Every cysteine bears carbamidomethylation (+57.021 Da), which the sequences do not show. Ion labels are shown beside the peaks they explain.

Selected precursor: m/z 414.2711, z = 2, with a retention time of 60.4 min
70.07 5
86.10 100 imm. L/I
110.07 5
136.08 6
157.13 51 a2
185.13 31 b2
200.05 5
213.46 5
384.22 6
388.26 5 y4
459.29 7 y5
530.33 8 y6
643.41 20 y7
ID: LALAAGALK, high, 99%
Mods: none
Precursor mass error: +0.0 ppm
Intensity explained: 87%
Bonds covered: 4 of 8
Residues the ladder does not order: L1-A2, G6-K9

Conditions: The sample under study is from Microbacterium sp. The sample: strain: Viu2A. The digest was prepared with trypsin. Spectra from Q Exactive HF.